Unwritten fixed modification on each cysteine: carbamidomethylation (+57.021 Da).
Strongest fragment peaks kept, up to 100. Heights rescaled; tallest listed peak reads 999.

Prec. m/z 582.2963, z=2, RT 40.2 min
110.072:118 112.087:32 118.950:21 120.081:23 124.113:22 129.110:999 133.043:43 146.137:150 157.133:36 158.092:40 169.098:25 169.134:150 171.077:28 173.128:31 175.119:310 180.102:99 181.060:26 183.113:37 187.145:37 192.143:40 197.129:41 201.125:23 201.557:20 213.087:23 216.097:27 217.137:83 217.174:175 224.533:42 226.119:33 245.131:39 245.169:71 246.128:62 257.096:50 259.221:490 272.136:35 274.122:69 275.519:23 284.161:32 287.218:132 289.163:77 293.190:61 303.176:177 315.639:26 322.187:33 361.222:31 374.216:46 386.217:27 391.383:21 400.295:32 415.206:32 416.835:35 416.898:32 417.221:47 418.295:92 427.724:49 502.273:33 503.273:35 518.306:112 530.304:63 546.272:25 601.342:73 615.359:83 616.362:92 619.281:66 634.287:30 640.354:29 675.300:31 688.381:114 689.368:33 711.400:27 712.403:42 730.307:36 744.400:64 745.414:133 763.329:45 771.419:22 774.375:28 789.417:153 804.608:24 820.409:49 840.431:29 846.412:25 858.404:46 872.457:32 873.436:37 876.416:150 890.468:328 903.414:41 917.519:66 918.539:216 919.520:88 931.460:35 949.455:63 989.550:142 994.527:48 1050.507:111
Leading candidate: ICTTSAIQNR (0.99)
Formula: C46H82N16O17S
Monoisotopic mass: 1162.5765 Da
Explained intensity: 23%
Bonds covered: 9 of 9
Source protein: ATP-citrate synthase (ACLY, P53396)
Protein positions: 19-28
Residues whose order the peaks leave open: none
Matched peaks: [(890.468, "y8+"), (175.119, "y1+"), (789.417, "y7+"), (688.381, "y6+"), (1050.507, "y9+"), (289.163, "y2+"), (601.342, "y5+"), (274.122, "b2+"), (530.304, "y4+"), (246.128, "a2+"), (417.221, "y3+"), (858.404, "b8-NH3+"), (133.043, "imm C(cam)"), (158.092, "y1-NH3+"), (873.436, "y8-NH3+"), (272.136, "y2-NH3+"), (872.457, "y8-H2O+"), (112.087, "imm R-NH3"), (634.287, "b6+"), (771.419, "y7-H2O+")]

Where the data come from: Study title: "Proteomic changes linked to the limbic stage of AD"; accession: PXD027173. Organism(s): Homo sapiens. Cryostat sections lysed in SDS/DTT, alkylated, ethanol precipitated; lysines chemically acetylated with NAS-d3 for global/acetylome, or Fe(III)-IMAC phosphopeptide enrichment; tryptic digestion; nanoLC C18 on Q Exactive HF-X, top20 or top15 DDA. Recorded for this sample: material: brain tissue, entorhinal cortex; clinical group: Alzheimer's disease (Braak stage III-IV); extract: NAS-d3 chemical acetylation, unenriched peptides (global proteome and acetylome). The protease here was trypsin. The data were collected using HCD fragmentation.